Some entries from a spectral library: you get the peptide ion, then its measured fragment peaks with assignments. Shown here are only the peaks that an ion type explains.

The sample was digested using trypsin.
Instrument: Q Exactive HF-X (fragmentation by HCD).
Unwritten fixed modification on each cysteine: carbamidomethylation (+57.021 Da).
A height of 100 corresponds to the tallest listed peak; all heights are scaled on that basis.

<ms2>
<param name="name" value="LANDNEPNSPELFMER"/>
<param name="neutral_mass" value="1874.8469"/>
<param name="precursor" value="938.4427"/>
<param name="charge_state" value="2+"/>
<mz>102.0567 120.0824 157.1357 175.1213 185.1309 287.1386 299.1755 304.1657 341.1508 414.2028 435.2079 511.2212 582.2775 610.3047 640.2645 657.2921 695.3641 921.4633 1008.4953 1122.5404 1202.5652 1219.5929 1348.6428 1462.6906</mz>
<I>5 6 4 8 8 4 5 7 5 8 13 7 13 6 11 18 6 30 9 5 6 100 8 5</I>
<ion>"immonium E" "immonium F" "a2" "y1" "b2" "y2-NH3" "b3" "y2" "int. NEP" "b4" "y3" "b5-NH3" "y4" "y10^2+" "b6-NH3" "b6" "y5" "y7" "y8" "y9" "y10-NH3" "y10" "y11" "y12"</ion>
</ms2>
Confidence: 0.99

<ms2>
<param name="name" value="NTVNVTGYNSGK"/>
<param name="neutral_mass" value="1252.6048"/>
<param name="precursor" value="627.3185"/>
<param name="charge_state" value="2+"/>
<mz>129.1041 130.0876 136.0773 147.1148 173.1304 186.1260 188.1058 198.0900 201.1247 204.1364 214.1209 216.1009 291.1707 297.1596 315.1703 388.1852 405.2139 411.2034 412.1876 429.2149 511.2597 528.2825 568.2781 618.3105 625.3033 726.3513 825.4142 922.4337 939.4641 1038.5337</mz>
<I>21 6 8 12 11 9 49 39 6 8 21 71 14 43 23 5 16 7 8 15 10 8 8 7 38 100 34 13 89 41</I>
<ion>"y1-H2O" "y1-NH3" "immonium Y" "y1" "int. TV-CO" "y2-H2O" "a2" "b2-H2O" "int. TV" "y2" "int. VN" "b2" "y3" "b3-H2O" "b3" "y4-NH3" "y4" "b4-H2O" "b4-NH3" "b4" "b5-NH3" "b5" "y5" "precursor-H2O^2+" "y6" "y7" "y8" "y9-NH3" "y9" "y10"</ion>
</ms2>
Confidence: 0.99